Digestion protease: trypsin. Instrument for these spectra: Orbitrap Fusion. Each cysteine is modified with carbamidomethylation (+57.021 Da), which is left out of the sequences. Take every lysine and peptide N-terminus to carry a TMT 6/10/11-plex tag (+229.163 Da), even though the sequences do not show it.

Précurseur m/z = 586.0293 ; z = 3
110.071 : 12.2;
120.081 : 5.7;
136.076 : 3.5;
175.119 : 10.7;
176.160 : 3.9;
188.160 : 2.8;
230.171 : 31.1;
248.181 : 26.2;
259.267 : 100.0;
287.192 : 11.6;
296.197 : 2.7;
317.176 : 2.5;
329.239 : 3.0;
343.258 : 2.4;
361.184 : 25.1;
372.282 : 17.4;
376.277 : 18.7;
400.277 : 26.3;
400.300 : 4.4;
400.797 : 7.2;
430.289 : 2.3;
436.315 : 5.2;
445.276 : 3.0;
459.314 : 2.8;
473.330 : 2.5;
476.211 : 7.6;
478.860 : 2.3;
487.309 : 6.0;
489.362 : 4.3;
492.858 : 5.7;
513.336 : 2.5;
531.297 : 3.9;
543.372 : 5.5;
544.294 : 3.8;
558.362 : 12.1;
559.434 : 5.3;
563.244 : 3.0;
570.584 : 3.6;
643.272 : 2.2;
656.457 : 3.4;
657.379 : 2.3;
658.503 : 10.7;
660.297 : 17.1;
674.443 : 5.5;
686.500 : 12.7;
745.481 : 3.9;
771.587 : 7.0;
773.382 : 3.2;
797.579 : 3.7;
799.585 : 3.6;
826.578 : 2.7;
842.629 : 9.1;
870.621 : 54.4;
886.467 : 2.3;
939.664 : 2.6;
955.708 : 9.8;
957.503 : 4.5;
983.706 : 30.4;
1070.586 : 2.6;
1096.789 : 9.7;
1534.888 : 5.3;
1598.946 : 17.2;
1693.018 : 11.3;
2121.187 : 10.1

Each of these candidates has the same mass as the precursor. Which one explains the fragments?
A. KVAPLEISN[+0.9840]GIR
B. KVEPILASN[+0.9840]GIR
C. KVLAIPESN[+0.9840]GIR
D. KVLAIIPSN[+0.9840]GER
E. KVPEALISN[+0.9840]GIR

KVLAIIPSN[+0.9840]GER (D).

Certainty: 0.99
Annotation:
  175.119 y1
  361.184 y3
  476.211 y4
  563.244 y5
  660.297 y6
  773.382 y7
  886.467 y8
  957.503 y9
  1070.586 y10
  686.500 b2
  799.585 b3
  870.621 b4
  983.706 b5
  1096.789 b6
  643.272 y6-17
  559.434 a1
  658.503 a2
  771.587 a3
  842.629 a4
  955.708 a5
  230.171 tag ion